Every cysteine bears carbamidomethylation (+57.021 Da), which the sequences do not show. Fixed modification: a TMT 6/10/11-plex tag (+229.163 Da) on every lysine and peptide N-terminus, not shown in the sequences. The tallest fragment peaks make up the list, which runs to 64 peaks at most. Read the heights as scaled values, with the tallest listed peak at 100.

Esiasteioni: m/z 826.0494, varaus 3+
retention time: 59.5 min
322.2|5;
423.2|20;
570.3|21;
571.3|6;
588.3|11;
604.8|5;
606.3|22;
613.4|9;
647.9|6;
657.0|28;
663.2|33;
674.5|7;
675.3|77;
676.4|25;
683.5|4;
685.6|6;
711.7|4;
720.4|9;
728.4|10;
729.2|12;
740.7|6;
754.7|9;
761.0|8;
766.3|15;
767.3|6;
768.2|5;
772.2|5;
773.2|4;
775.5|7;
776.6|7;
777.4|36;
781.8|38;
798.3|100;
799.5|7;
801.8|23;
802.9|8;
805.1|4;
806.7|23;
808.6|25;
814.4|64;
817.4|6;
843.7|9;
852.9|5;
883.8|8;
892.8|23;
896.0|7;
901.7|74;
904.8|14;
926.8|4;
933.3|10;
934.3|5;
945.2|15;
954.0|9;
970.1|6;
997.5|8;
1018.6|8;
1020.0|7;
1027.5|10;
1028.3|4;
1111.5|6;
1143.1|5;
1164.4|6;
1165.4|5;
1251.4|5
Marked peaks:
* 322.2 = y2
* 423.2 = y3
* 570.3 = y4
* 571.3 = y4+i
* 588.3 = b4
* 613.4 = b10²⁺
* 647.9 = b11-H2O²⁺
* 657.0 = b11²⁺
* 675.3 = b5
* 676.4 = b5+i
* 683.5 = y12²⁺
* 729.2 = b13²⁺
* 766.3 = y6
* 767.3 = y6+i
* 806.7 = b15-H3PO4²⁺
* 901.7 = y16²⁺
* 904.8 = b16²⁺ or b17-H3PO4²⁺
* 933.3 = y7
* 934.3 = y7+i
* 945.2 = y17²⁺ or b17-H2O²⁺
* 954.0 = b17²⁺
* 997.5 = b8
* 1027.5 = b18²⁺
* 1111.5 = b9
* 1164.4 = y10
* 1165.4 = y10+i
* 1251.4 = y11
Sequence: GTEASPPQNNSGSSS(ph)PVFTFR, probability 0.85; GTEASPPQNNSGSS(ph)SPVFTFR, probability 0.05
Modifications: phosphorylation on S15
Calculated mass: 2475.1270 Da
Error: -0.3 ppm
Share of listed intensity explained: 44%
Protein's organism: Homo sapiens
Observed mass: 2475.126 Da

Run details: Species sampled: Homo sapiens. Conditions of this sample: strain: HEK293T; material: cells; extract: phosphopeptide enrichment (Fe-NTA); fraction: 5. Proteolysis: trypsin. Data were collected with CID fragmentation on Orbitrap Fusion Lumos. Fragment masses are of low resolution, good to about 0.5 m/z.